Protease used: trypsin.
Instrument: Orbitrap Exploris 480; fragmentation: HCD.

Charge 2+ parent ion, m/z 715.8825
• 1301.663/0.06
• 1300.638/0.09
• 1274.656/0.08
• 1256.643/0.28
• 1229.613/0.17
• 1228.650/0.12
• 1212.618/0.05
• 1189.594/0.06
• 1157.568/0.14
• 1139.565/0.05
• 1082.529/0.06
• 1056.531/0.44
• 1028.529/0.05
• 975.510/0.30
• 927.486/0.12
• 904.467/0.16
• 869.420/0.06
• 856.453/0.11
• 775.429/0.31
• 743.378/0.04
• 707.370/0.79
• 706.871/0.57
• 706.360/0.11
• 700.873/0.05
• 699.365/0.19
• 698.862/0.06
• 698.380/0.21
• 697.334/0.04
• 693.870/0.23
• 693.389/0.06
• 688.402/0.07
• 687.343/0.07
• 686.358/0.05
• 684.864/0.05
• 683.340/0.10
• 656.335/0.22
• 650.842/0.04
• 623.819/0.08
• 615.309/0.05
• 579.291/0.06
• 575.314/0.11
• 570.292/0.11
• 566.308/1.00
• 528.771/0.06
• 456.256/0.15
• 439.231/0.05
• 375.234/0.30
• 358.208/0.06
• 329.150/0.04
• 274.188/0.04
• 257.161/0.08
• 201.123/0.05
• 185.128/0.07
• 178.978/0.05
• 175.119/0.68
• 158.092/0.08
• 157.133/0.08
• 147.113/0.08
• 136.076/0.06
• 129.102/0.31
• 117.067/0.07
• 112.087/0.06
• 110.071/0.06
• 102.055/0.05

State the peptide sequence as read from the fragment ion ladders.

The 2+ precursor ion, m/z 715.8825, has neutral mass 1429.750 Da.

Here is the y series, read from the C-terminus and starting from water plus a proton (19.018):
y1 175.119: +156.101 = R
y2 274.188: +99.069 = V
y3 375.234: +101.046 = T
y5 575.314: +200.080 = maybe A + E; order not shown
y6 688.402: +113.088 = L/I
y7 775.429: +87.027 = S
y8 904.467: +129.038 = E
y9 975.510: +71.043 = A
End of the y ladder to MH+: 455.25 = a stretch that the mass alone does not identify

b ions read from the N-terminal end; the starting point is a proton (1.007):
b2 185.128: +184.121 = maybe A + L/I; order not shown
b4 456.256: +271.128 = maybe D + R; order not shown
b6 656.335: +200.079 = maybe A + E; order not shown
b8 856.453: +200.118 = maybe L/I + S, or T + V; order not shown
b9 927.486: +71.033 = A
b10 1056.531: +129.045 = E
b11 1157.568: +101.037 = T
b12 1256.643: +99.075 = V
Gap from the last b ion to MH+ - H2O: 156.10 = R

Combined: (184.121 Da)(271.128 Da)AESLAETVR. These steps give only the mass of each gap. Any L could be I.

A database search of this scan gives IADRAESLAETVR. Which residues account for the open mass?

184.121 Da is IA, whose residues add up to 184.121.
271.128 Da is DR, whose residues add up to 271.128.
The peptide's calculated mass is 1429.753 Da.

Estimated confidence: 0.99
Fragment annotation:
mz,ion
102.055,immonium E
112.087,immonium R-NH3
157.133,a2
158.092,y1-NH3
175.119,y1
185.128,b2
201.123,int(SL)
257.161,y2-NH3
274.188,y2
358.208,y3-NH3
375.234,y3
439.231,b4-NH3
456.256,b4
528.771,b10++
566.308,y10++
570.292,b11-H2O++
575.314,y5
579.291,b11++
615.309,y11-NH3++
623.819,y11++
656.335,b6
688.402,y6
706.871,prec-H2O++
707.370,prec-NH3++
775.429,y7
856.453,b8
904.467,y8
927.486,b9
975.510,y9
1028.529,a10
1056.531,b10
1139.565,b11-H2O
1157.568,b11
1228.650,a12
1229.613,y11-NH3
1256.643,b12
1300.638,y12-NH3